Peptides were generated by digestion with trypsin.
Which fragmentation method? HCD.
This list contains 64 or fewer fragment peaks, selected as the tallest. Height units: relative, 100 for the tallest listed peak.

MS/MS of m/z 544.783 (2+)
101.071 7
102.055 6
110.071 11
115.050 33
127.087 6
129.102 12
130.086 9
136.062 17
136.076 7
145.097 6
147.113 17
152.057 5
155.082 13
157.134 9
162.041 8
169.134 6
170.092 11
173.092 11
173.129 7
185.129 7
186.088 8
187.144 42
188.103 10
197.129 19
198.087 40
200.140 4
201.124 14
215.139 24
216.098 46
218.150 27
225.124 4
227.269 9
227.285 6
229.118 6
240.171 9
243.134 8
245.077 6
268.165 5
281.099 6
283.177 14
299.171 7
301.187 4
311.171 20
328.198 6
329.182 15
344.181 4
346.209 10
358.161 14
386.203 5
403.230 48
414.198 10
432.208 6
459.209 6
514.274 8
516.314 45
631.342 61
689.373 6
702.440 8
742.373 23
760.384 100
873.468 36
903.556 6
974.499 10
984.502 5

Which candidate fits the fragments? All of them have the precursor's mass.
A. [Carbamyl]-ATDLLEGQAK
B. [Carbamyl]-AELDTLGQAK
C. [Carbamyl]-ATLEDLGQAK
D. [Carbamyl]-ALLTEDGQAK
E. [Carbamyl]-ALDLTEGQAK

Answer: C
Matched fragment ions of the b and y series: 8 for A, 7 for B, 11 for C, 6 for D and 6 for E.

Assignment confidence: probable
Fragment matches:
Q immonium	101.071
E immonium	102.055
b1	115.050
y1-H2O	129.102
y1-NH3	130.086
y1	147.113
GQ internal	186.088
TL-CO internal	187.144
a2	188.103
TL-H2O internal	197.129
b2-H2O	198.087
y2-H2O	200.140
y2-NH3	201.124
TL internal	215.139
b2	216.098
y2	218.150
LE-H2O internal	225.124
DL internal	229.118
LE internal	243.134
ED internal	245.077
LGQ internal	299.171
a3	301.187
b3-H2O	311.171
y3-H2O	328.198
b3	329.182
TLE internal	344.181
y3	346.209
LED internal	358.161
y4-NH3	386.203
y4	403.230
DLGQ internal	414.198
TLED internal	459.209
y5	516.314
y6	631.342
y7-H2O	742.373
y7	760.384
y8	873.468